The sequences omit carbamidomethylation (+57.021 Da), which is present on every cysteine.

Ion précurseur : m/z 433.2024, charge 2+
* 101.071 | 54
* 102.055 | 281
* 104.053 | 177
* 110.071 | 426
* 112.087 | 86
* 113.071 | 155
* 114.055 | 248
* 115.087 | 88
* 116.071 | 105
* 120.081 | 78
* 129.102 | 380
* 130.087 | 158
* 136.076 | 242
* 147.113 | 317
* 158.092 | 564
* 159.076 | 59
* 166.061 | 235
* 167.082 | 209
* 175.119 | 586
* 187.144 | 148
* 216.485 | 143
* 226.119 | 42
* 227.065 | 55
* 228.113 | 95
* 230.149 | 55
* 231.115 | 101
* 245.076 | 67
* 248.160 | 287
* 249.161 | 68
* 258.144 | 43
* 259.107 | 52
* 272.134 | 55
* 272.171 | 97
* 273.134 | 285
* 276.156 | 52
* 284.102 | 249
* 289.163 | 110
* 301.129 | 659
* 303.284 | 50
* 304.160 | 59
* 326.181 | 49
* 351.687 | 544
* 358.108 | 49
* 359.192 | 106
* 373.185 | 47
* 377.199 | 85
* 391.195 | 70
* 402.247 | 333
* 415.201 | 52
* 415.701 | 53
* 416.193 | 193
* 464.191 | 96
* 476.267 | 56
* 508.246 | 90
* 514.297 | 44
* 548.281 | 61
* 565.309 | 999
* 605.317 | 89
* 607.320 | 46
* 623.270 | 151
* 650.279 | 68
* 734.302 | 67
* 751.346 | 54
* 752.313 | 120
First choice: EMEDTIK, 85%
Modified residues: none; Formula: C35H60N8O15S; Calculated mass: 864.3899 Da; Precursor error: +0.4 ppm; Intensity explained: 14%; Cleavages seen: 3 of 6; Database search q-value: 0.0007; Protein match: Dystonin (DST, Q03001); Protein positions: 4355-4361; Protein's organism: Homo sapiens; Order not fixed by the main ion series: E1-M2, D4-I6
Explained peaks:
* 101.071 | 54 ?
* 102.055 | 281 a1
* 104.053 | 177 M immonium
* 110.071 | 426 ?
* 112.087 | 86 ?
* 113.071 | 155 ?
* 114.055 | 248 ?
* 115.087 | 88 ?
* 116.071 | 105 ?
* 120.081 | 78 ?
* 129.102 | 380 y1-H2O
* 130.087 | 158 y1-NH3
* 136.076 | 242 ?
* 147.113 | 317 y1
* 158.092 | 564 ?
* 159.076 | 59 ?
* 166.061 | 235 ?
* 167.082 | 209 ?
* 175.119 | 586 ?
* 187.144 | 148 ?
* 216.485 | 143 ?
* 226.119 | 42 ?
* 227.065 | 55 ?
* 228.113 | 95 ?
* 230.149 | 55 ?
* 231.115 | 101 ?
* 245.076 | 67 ?
* 248.160 | 287 ?
* 249.161 | 68 ?
* 258.144 | 43 ?
* 259.107 | 52 ?
* 272.134 | 55 ?
* 272.171 | 97 ?
* 273.134 | 285 ?
* 276.156 | 52 ?
* 284.102 | 249 ?
* 289.163 | 110 ?
* 301.129 | 659 ?
* 303.284 | 50 ?
* 304.160 | 59 ?
* 326.181 | 49 ?
* 351.687 | 544 ?
* 358.108 | 49 ?
* 359.192 | 106 ?
* 373.185 | 47 ?
* 377.199 | 85 ?
* 391.195 | 70 ?
* 402.247 | 333 ?
* 415.201 | 52 ?
* 415.701 | 53 ?
* 416.193 | 193 ?
* 464.191 | 96 ?
* 476.267 | 56 y4
* 508.246 | 90 ?
* 514.297 | 44 ?
* 548.281 | 61 ?
* 565.309 | 999 ?
* 605.317 | 89 y5
* 607.320 | 46 ?
* 623.270 | 151 ?
* 650.279 | 68 ?
* 734.302 | 67 ?
* 751.346 | 54 ?
* 752.313 | 120 ?

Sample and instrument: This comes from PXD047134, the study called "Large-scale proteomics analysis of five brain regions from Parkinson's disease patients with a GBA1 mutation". Organism: Homo sapiens. Sample conditions: material: brain tissue; clinical group: idiopathic Parkinson's disease. Digested with trypsin. Instrument and fragmentation method: Q Exactive HF, HCD.